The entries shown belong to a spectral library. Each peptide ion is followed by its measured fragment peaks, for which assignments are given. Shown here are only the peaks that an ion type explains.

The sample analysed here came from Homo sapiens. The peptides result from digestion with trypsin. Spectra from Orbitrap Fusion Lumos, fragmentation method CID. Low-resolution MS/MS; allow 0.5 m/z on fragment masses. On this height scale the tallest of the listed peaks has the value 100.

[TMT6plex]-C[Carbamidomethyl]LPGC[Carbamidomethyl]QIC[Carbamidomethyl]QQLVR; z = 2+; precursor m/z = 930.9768
#1 362.21  10 [a1]
#2 390.25  26 [b1]
#3 475.29  10 [a2]
#4 503.28  24 [b2]
#5 643.42  2 [y5]
#6 657.28  3 [b4]
#7 679.92  4 [y11++]
#8 736.38  5 [y12++]
#9 803.50  7 [y6]
#10 817.37  4 [b5]
#11 916.53  6 [y7]
#12 945.48  6 [b6]
#13 1044.51  4 [y8]
#14 1058.54  11 [b7]
#15 1204.59  3 [y9]
#16 1218.56  5 [b8]
#17 1261.63  7 [y10]
#18 1341.55  5 [y11-NH3]
#19 1346.54  3 [b9]
#20 1358.65  100 [y11]
#21 1359.66  10 [y11 iso1]
#22 1471.64  19 [y12]
#23 1474.62  4 [b10]
#24 1587.70  4 [b11]
#25 1686.78  8 [b12]
Match confidence: 99%

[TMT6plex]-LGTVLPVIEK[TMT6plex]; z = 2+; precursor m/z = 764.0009
#1 315.27  5 [a1]
#2 343.30  9 [b1]
#3 376.30  28 [y1]
#4 400.29  5 [b2]
#5 473.36  4 [a3]
#6 501.38  19 [b3]
#7 505.35  32 [y2]
#8 572.42  7 [a4]
#9 582.41  6 [b4-H2O]
#10 600.43  45 [b4]
#11 618.40  14 [y3]
#12 685.53  9 [a5]
#13 713.50  84 [b5]
#14 714.53  4 [b5 iso1]
#15 717.43  4 [y4]
#16 754.96  15 [parent-H2O++]
#17 814.55  100 [y5]
#18 815.53  5 [y5 iso1]
#19 909.62  13 [b7]
#20 927.62  38 [y6]
#21 1022.65  10 [b8]
#22 1026.69  15 [y7]
#23 1127.74  7 [y8]
#24 1151.71  17 [b9]
#25 1184.71  27 [y9]
Match confidence: 99%

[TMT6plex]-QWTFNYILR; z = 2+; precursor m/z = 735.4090
#1 330.24  19 [a1]
#2 358.18  38 [b1]
#3 544.31  19 [b2]
#4 645.28  23 [b3]
#5 678.35  12 [y5]
#6 726.68  55 [parent-H2O++]
#7 792.37  13 [b4]
#8 825.42  22 [y6]
#9 906.43  33 [b5]
#10 907.46  14 [b5 iso1]
#11 926.50  32 [y7]
#12 1069.44  38 [b6]
#13 1112.54  100 [y8]
#14 1182.58  41 [b7]
#15 1295.68  39 [b8]
Match confidence: 99%